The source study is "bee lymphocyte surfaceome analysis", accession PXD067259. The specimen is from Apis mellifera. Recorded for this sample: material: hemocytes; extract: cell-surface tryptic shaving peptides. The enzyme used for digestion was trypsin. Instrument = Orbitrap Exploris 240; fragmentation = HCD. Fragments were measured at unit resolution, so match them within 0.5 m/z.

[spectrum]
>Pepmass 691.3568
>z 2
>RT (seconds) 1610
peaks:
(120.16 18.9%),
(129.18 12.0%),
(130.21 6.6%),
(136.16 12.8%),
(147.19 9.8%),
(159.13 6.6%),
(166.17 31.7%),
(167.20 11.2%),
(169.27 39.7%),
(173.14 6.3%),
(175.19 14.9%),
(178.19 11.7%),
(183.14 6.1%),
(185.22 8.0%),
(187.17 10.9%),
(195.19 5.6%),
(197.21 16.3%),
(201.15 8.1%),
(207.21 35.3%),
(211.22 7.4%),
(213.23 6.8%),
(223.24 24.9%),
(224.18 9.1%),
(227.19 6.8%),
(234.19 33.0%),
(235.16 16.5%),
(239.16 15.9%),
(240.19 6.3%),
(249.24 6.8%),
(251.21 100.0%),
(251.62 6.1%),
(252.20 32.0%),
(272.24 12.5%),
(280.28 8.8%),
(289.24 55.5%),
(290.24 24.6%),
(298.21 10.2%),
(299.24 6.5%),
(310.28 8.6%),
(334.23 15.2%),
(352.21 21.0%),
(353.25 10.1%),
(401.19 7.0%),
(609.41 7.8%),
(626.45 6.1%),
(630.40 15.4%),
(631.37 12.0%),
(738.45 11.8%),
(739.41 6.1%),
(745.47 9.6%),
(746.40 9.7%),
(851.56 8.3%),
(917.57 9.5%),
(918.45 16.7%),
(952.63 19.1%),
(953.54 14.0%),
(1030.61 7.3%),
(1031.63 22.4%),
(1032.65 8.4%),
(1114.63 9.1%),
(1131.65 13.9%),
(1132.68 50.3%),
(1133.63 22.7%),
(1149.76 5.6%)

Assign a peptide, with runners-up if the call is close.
{"LHTLGDDLLDNR": "99%"}

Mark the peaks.
175.19 -> y1 | 289.24 -> y2 | 630.40 -> y5 | 745.47 -> y6 | 917.57 -> y8 | 1030.61 -> y9 | 1131.65 -> y10 | 251.21 -> b2 | 352.21 -> b3 | 272.24 -> y2-NH3 | 1114.63 -> y10-NH3 | 334.23 -> b3-H2O | 223.24 -> a2 | 609.41 -> a6

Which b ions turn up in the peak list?
b2 and b3.

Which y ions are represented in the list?
y1, y2, y5, y6, y8, y9 and y10.